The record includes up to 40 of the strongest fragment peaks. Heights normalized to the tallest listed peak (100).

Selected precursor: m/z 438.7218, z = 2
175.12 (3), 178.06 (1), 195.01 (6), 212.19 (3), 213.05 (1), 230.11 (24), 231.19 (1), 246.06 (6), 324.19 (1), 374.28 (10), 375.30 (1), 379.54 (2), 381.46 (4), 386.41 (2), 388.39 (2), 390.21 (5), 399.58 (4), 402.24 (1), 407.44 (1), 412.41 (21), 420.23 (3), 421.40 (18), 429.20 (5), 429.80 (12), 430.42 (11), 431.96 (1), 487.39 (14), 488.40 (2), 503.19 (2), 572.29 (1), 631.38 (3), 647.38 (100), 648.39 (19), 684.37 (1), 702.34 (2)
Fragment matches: 175.12 y1 +R, 246.06 y2 +A, 374.28 y3 +Q, 487.39 y4 +L, 647.38 y5 +C(+57.02), 388.39 y6^2+ +Q, 230.11 b2 +TQ, 390.21 b3 +C(+57.02), 503.19 b4 +L, 631.38 b5 +Q, 702.34 b6 +A, 212.19 b2-H2O, 684.37 b6-H2O, 429.80 precursor-H2O^2+, 375.30 y3 isotope, 488.40 y4 isotope, 648.39 y5 isotope
Likeliest peptide: TQC(+57.02)LQAR (very high, 99%)
Elemental formula: C34H61N13O12S; Monoisotopic mass: 875.4283 Da; Mass error: +0.8 ppm; Matched intensity: 71%; Bond coverage: 6 of 6; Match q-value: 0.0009; Protein's organism: Mus musculus; Stretches of unproven order: none

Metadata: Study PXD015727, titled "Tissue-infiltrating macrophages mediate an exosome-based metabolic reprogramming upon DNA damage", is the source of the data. The sample was sourced from Mus musculus. Conditions of this sample: run type: fraction series; material: bone marrow-derived macrophage conditioned medium; medium: serum-free medium; time: 24 hours culture; extract: SDS-PAGE gel slices, in-gel trypsin digest. Proteins were subjected to digestion with trypsin. MS used: LTQ Orbitrap. MS2 resolution: low (0.5 m/z tolerance).